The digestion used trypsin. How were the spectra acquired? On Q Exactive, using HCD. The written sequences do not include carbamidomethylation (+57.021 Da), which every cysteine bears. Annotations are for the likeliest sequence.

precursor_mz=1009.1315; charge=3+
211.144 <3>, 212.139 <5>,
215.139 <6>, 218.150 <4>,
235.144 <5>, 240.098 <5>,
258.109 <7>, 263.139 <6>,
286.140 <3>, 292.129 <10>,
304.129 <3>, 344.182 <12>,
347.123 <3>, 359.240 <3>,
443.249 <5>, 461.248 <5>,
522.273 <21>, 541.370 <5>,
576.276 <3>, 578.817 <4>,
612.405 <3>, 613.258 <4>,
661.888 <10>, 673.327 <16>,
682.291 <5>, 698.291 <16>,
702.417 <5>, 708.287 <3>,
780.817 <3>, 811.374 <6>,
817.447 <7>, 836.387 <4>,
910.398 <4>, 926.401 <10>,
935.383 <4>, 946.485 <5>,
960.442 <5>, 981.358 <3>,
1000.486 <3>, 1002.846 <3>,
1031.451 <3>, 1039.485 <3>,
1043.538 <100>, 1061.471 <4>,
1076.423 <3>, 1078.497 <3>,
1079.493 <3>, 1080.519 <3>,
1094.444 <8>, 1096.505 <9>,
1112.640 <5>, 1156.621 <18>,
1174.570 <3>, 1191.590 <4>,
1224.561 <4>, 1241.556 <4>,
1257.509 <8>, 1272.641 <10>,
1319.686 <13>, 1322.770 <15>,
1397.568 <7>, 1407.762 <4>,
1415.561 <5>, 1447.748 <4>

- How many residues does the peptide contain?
  The peptide has 26 residues.

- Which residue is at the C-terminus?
  It is arginine (R).

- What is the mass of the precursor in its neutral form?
  The calculation (m/z − 1.00728) × 3 returns 3024.373 Da.

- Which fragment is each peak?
  y3: 359.240
y6: 702.417
y7: 817.447
y8: 946.485
y9: 1043.538
y9^2: 522.273
y10: 1156.621
y10^2: 578.817
y11: 1319.686
y12: 1447.748
y18^2: 1080.519
b2: 263.139
b9: 981.358
b10: 1094.444
b11: 1257.509
b10-18: 1076.423
b13-18: 1397.568
a2: 235.144
int(LP): 211.144
int(TL): 215.139
int(YQ): 292.129
int(TLE): 344.182

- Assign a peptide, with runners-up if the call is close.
  VYAGDEACDLYGTYQYLPEDTLEAIR (high, 99%)